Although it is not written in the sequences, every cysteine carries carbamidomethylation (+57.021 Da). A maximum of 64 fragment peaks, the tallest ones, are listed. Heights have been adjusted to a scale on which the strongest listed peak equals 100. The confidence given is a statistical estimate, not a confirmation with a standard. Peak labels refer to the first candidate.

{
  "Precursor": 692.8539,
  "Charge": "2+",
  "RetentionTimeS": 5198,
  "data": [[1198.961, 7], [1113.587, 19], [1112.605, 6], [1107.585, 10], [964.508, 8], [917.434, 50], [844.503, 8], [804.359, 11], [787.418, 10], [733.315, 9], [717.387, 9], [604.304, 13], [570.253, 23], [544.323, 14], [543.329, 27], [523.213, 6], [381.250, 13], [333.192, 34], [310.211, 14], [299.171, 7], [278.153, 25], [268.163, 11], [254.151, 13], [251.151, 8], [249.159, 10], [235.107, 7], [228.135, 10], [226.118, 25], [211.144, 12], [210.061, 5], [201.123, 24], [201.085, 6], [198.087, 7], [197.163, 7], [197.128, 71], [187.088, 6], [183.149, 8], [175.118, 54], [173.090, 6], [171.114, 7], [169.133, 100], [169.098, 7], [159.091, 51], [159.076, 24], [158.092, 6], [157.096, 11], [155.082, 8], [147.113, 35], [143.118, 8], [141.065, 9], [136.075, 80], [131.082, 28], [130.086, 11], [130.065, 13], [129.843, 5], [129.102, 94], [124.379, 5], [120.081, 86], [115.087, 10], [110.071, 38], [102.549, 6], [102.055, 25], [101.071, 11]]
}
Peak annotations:
147.113 → y1 +K
278.153 → y2 +M
570.253 → y4 +YE
733.315 → y5 +Y
804.359 → y6 +A
917.434 → y7 +I
1113.587 → y9 +PV
159.076 → b2 +AS
1107.585 → b10
129.102 → y1-H2O
130.086 → y1-NH3
141.065 → b2-H2O
254.151 → b3-H2O
131.082 → a2
310.211 → internal IPV
381.250 → internal PVIA
102.055 → immonium E
136.075 → immonium Y
Assignment: ASIPVIAYYEMK
How sure: 99%
Not ruled out: none
Mods: none; Calculated monoisotopic mass: 1383.7108 Da; Matched intensity: 38%; Backbone bonds with an ion: 8 of 11; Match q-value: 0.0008; Protein match: Nucleoside-diphosphate kinase (AK5, A0ABI7Y9A9); Residues: 509-520; Species: Felis catus; Neutral mass: 1383.693 Da; Order not fixed by the main ion series: A1-S2, P4-V5, Y9-E10

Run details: Source species: Felis catus. Recorded for this sample: material: brain tissue; health: healthy. Proteolytic enzyme: trypsin. Fragmentation was carried out by HCD, with Q Exactive HF as the instrument.